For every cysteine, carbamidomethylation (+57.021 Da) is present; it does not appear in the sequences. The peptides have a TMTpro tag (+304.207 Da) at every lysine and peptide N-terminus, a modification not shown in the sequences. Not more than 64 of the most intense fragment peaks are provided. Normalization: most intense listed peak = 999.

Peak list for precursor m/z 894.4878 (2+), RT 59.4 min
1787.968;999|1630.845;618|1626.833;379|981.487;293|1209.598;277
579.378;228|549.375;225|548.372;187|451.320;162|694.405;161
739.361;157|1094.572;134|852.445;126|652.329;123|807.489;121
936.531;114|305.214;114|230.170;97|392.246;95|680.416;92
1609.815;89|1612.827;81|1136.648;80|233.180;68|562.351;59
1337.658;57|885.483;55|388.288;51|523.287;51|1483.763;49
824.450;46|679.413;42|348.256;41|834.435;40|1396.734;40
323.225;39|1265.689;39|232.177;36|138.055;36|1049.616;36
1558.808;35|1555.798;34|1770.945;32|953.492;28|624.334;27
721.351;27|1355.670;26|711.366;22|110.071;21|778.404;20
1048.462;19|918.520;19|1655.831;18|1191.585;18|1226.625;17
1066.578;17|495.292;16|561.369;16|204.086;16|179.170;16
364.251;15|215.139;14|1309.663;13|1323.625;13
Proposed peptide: SMESIEIDQK - confident, 99%
Modifications: only the fixed ones
Molecular formula: C64[13C]14H132N14[15N]4O26S
Theoretical neutral mass: 1786.9632 Da
Matched intensity: 61%
Bonds covered: 9 of 9
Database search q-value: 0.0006
Organism: Rattus norvegicus
Precursor neutral mass: 1786.961 Da
What each peak is:
1787.968;999 p|1630.845;618 none|1626.833;379 none|981.487;293 b6|1209.598;277 b8
579.378;228 y2|549.375;225 none|548.372;187 none|451.320;162 y1|694.405;161 y3
739.361;157 b4|1094.572;134 b7|852.445;126 b5|652.329;123 b3|807.489;121 y4
936.531;114 y5|305.214;114 intact tag|230.170;97 none|392.246;95 b1|680.416;92 none
1609.815;89 none|1612.827;81 none|1136.648;80 y7|233.180;68 none|562.351;59 y2-NH3
1337.658;57 b9|885.483;55 p-H2O++|388.288;51 none|523.287;51 b2|1483.763;49 none
824.450;46 a5|679.413;42 none|348.256;41 none|834.435;40 b5-H2O|1396.734;40 y9
323.225;39 none|1265.689;39 y8|232.177;36 none|138.055;36 none|1049.616;36 y6
1558.808;35 none|1555.798;34 none|1770.945;32 none|953.492;28 a6|624.334;27 a3
721.351;27 b4-H2O|1355.670;26 none|711.366;22 a4|110.071;21 none|778.404;20 none
1048.462;19 none|918.520;19 y5-H2O|1655.831;18 none|1191.585;18 b8-H2O|1226.625;17 none
1066.578;17 a7|495.292;16 a2|561.369;16 y2-H2O|204.086;16 none|179.170;16 none
364.251;15 a1|215.139;14 none|1309.663;13 a9|1323.625;13 none

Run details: The sample was sourced from Rattus norvegicus. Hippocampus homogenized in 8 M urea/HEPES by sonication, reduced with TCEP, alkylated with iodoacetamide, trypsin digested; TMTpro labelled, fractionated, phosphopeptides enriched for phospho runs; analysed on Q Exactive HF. Recorded for this sample: material: hippocampus; time: aged (70 weeks old at start); tmt mix: ethanol gavage and water gavage rats; fraction: 19. The peptides result from digestion with trypsin. The instrument in this experiment was Q Exactive HF.